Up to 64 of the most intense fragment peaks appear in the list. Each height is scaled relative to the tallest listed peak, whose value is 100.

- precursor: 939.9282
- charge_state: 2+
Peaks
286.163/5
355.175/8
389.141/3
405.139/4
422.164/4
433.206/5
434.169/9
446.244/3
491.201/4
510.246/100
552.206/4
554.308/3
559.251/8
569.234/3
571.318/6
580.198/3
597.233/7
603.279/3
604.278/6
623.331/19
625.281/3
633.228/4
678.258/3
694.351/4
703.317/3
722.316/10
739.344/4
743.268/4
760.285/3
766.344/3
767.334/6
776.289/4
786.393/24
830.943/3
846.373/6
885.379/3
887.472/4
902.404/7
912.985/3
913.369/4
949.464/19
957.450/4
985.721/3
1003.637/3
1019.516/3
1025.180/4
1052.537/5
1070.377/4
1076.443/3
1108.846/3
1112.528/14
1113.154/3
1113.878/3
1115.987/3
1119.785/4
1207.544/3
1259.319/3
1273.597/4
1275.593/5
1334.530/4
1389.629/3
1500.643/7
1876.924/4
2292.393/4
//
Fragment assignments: y4 = 510.246, y5 +L = 623.331, y6 +Y = 786.393, y7 +Y = 949.464, y8 +Y = 1112.528, y9 +Y = 1275.593, y10 +N = 1389.629, b4 = 433.206, b6 +GN = 604.278, b7 +Y = 767.334, y13-NH3++ = 846.373, b8-NH3 = 913.369, b9-NH3 = 1076.443, a7 = 739.344, int PWA = 355.175, int FDGN = 434.169, int YYYL = 603.279
Assignment: AVFDGNYYYYLPWAH
Estimated probability: 0.99
Also possible: none close
Modified residues: none
Theoretical neutral mass: 1877.8413 Da
Intensity explained: 55%
Cleavages seen: 8 of 14
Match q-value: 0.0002
From protein: Myoferlin (MYOF, Q9NZM1)
Residues: 622-636
Organism: Homo sapiens
Precursor neutral mass: 1877.842 Da

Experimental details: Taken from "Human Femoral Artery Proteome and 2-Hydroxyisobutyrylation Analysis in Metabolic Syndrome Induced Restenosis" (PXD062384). The sample derives from Homo sapiens. Digestion enzyme: trypsin. Instrument for these spectra: timsTOF Pro. Fragment peaks have been charge-reduced to 1+ wherever their charge could be determined.